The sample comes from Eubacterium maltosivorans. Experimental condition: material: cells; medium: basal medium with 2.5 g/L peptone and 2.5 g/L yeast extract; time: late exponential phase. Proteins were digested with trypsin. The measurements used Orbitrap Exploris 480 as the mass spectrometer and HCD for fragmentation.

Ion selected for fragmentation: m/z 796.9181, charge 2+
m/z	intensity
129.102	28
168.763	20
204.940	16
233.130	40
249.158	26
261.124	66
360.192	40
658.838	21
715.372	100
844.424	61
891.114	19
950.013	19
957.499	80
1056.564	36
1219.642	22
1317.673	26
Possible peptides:
  YLPYVIEPSLGADR: 90%
Modifications: none
Molecular formula: C74H113N17O22
Monoisotopic mass: 1591.8246 Da
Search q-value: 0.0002
Source protein: Glycine--tRNA ligase (glyQS, A0A4P9CCK3)
Species: Eubacterium maltosivorans
Observed mass: 1591.822 Da
Assignments:
233.130: int PY-CO
249.158: a2
261.124: int PY
360.192: int PYV
658.838: y12^2
715.372: y7
844.424: y8
957.499: y9
1056.564: y10
1219.642: y11